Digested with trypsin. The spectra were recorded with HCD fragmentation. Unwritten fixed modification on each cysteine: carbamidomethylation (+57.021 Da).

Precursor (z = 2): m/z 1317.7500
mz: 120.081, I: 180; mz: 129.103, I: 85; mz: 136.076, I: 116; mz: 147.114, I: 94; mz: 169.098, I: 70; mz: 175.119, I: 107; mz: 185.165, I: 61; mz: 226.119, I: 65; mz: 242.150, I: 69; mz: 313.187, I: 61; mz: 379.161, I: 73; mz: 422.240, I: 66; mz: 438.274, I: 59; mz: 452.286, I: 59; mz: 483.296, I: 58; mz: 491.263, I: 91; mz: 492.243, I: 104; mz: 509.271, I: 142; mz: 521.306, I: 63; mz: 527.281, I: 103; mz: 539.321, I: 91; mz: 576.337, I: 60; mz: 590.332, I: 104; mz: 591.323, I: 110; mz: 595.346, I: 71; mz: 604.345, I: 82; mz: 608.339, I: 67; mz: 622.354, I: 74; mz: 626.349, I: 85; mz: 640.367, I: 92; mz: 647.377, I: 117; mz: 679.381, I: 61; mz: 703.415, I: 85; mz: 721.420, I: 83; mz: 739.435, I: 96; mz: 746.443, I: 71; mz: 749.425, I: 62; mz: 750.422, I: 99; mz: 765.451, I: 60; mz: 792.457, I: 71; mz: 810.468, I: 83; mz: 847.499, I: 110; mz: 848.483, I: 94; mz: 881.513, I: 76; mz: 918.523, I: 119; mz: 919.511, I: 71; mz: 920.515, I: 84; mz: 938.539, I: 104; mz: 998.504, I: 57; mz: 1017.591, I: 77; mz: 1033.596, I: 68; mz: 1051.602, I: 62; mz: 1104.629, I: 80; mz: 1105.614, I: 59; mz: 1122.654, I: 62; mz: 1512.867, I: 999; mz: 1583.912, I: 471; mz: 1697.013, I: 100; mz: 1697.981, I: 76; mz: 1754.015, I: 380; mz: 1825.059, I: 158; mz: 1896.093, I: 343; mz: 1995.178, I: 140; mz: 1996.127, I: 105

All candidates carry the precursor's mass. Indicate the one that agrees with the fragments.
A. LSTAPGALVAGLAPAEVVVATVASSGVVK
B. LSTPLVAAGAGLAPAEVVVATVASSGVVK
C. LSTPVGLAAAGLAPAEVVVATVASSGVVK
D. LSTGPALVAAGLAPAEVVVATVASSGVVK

Candidate D, LSTGPALVAAGLAPAEVVVATVASSGVVK. The number of matched b and y ions is 19 for A, 18 for B, 20 for C and 23 for D.

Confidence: 99%
Marked peaks: 1512.867 (y16+), 1583.912 (y17+), 1754.015 (y19+), 1896.093 (y21+), 1825.059 (y20+), 509.271 (b6-H2O+), 1995.178 (y22+), 918.523 (y10+), 647.377 (y7+), 847.499 (y9+), 938.539 (b11+), 527.281 (b6+), 1697.013 (y18+), 739.435 (b8+), 147.114 (y1+), 640.367 (b7+), 129.103 (y1-H2O+), 920.515 (b11-H2O+), 810.468 (b9+), 721.420 (b8-H2O+), 1104.629 (b13-H2O+), 1017.591 (y11+), 881.513 (b10+), 622.354 (b7-H2O+), 595.346 (int. PAEVVV), 746.443 (y8+), 792.457 (y17++), 169.098 (int. PA), 242.150 (int. VAA), 1033.596 (b12-H2O+), 226.119 (int. GPA), 1051.602 (b12+), 1122.654 (b13+), 313.187 (int. AAGL), 576.337 (y6+), 452.286 (int. PALVA)